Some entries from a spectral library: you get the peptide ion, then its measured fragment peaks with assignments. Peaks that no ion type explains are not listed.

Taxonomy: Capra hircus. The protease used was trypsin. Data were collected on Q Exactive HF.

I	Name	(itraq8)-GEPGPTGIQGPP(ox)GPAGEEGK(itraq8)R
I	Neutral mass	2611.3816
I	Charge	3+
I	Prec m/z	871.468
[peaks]
101.071 (13.5%) <imm Q>,
127.086 (21.4%) <internal-PG-CO>,
155.082 (10.3%) <internal-PG>,
175.119 (14.6%) <y1>,
186.088 (5.0%) <internal-QG>,
238.120 (8.1%) <internal-GPT-H2O>,
256.130 (6.5%) <internal-GPT>,
268.130 (8.8%) <internal-GPP(ox)>,
362.230 (34.3%) <b1>,
397.245 (5.5%) <y4^2>,
410.205 (9.4%) <internal-PGPTG>,
463.278 (27.5%) <a2>,
490.271 (6.5%) <y6^2>,
491.273 (100.0%) <b2>,
523.289 (6.7%) <internal-PGPTGI>,
574.321 (10.3%) <y8^2>,
627.338 (7.4%) <b4-H2O>,
645.347 (33.5%) <b4>,
659.351 (18.3%) <y10^2>,
664.439 (16.3%) <y3>,
707.883 (34.0%) <y11^2>,
736.393 (12.5%) <y12^2>,
793.484 (11.9%) <y4>,
843.453 (10.0%) <b6>,
882.458 (5.4%) <b7-H2O>,
900.469 (38.3%) <b7>,
979.548 (9.1%) <y6>,
985.556 (12.8%) <a8>,
1013.550 (17.5%) <b8>,
1061.553 (9.0%) <y19^2>,
1141.611 (8.1%) <b9>,
1147.625 (17.0%) <y8>,
1198.630 (10.0%) <b10>,
1204.657 (14.1%) <y9>,
1317.708 (43.1%) <y10>,
1414.741 (15.6%) <y11>,
1471.786 (19.7%) <y12>,
1582.811 (5.3%) <y13-NH3>
ID confidence: probable, 90%

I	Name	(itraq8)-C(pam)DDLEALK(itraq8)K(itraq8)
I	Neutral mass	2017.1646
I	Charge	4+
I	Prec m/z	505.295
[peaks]
102.055 (49.6%) <imm E>,
305.208 (51.2%) <whole tag>,
442.308 (26.8%) <y2^2>,
451.316 (100.0%) <y1>,
479.255 (15.3%) <b1>,
498.852 (14.4%) <y3^2>,
534.368 (16.7%) <y4^2>,
594.280 (14.1%) <b2>,
709.308 (86.5%) <b3>,
822.385 (16.0%) <b4>,
951.431 (11.5%) <b5>
ID confidence: probable, 90%

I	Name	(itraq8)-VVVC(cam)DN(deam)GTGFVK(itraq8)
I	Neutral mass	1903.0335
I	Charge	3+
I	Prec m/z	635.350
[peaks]
131.082 (4.5%) <internal-GT-CO>,
133.043 (22.1%) <imm C(cam)>,
159.077 (5.0%) <internal-GT>,
177.102 (13.2%) <internal-GF-CO>,
205.097 (4.5%) <internal-GF>,
231.062 (3.7%) <internal-DN(deam)>,
260.107 (5.7%) <internal-VC(cam)>,
276.065 (10.2%) <internal-C(cam)D>,
305.209 (23.6%) <whole tag>,
376.286 (8.9%) <a1>,
391.092 (13.0%) <internal-C(cam)DN(deam)>,
404.277 (95.4%) <b1>,
451.314 (100.0%) <y1>,
475.350 (6.6%) <a2>,
503.346 (80.5%) <b2>,
550.384 (40.0%) <y2>,
574.420 (5.6%) <a3>,
602.414 (46.7%) <b3>,
697.452 (7.0%) <y3>,
754.478 (11.7%) <y4>,
762.445 (7.5%) <b4>,
877.475 (7.5%) <b5>,
992.501 (7.5%) <b6>,
1049.519 (5.2%) <b7>,
1207.594 (6.5%) <b9>
ID confidence: secure, 99%

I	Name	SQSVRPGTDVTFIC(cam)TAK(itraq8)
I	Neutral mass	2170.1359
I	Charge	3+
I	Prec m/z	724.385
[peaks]
133.043 (21.7%) <imm C(cam)>,
199.072 (5.9%) <b2-NH3>,
216.098 (41.4%) <b2>,
221.129 (16.1%) <internal-TF-CO>,
234.091 (10.6%) <internal-C(cam)T-CO>,
244.075 (8.0%) <internal-C(cam)T-H2O>,
249.124 (10.4%) <internal-TF>,
262.086 (7.9%) <internal-C(cam)T>,
274.122 (6.1%) <internal-IC(cam)>,
285.121 (7.9%) <b3-H2O>,
303.131 (9.7%) <b3>,
371.155 (14.3%) <internal-PGTD>,
451.314 (59.8%) <y1>,
456.221 (5.3%) <b9-NH3^2>,
464.727 (8.9%) <b9^2>,
514.263 (5.9%) <b10^2>,
522.350 (55.1%) <y2>,
555.779 (11.9%) <b11-H2O^2>,
558.300 (29.2%) <b5>,
564.789 (6.9%) <b11^2>,
623.400 (45.8%) <y3>,
783.430 (45.7%) <y4>,
928.449 (100.0%) <b9>,
1027.519 (15.8%) <b10>,
1100.567 (22.1%) <a11>,
1110.557 (55.1%) <b11-H2O>,
1128.564 (30.3%) <b11>,
1247.639 (48.2%) <a12>,
1275.635 (24.9%) <b12>
ID confidence: secure, 99%